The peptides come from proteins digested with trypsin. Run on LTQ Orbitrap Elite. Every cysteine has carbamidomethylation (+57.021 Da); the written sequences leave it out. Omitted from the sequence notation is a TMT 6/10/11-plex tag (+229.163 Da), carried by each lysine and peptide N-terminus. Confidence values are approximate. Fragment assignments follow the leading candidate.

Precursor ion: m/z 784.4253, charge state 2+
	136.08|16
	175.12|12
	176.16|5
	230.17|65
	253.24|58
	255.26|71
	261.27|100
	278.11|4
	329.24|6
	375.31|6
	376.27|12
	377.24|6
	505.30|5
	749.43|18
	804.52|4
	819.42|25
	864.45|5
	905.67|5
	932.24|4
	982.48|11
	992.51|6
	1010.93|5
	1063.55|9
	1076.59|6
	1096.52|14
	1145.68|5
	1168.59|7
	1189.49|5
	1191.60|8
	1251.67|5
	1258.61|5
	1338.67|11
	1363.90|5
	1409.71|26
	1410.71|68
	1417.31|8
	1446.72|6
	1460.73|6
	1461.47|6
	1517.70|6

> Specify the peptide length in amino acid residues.
Length: 12 residues.

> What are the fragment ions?
  136.08 imm Y
  175.12 y1
  230.17 tag ion
  377.24 b1
  505.30 b2
  749.43 y6
  819.42 b6
  864.45 y7
  982.48 b7
  992.51 y9
  1063.55 y10
  1096.52 b8
  1191.60 y11

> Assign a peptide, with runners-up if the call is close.
FQAGADYNVVVR, confident, 99%

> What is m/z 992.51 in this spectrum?
Ion y9 is the peak at m/z 992.51: the last 9 residues (GADYNVVVR), charge 1+.

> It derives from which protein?
Galectin (A0A0C5Q4G0), residues 271 to 282 (other genes whose proteins hold it: 1).

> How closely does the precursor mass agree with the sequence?
Since the calculated m/z is 784.4251, the error works out to +0.2 ppm.

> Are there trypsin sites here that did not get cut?
None.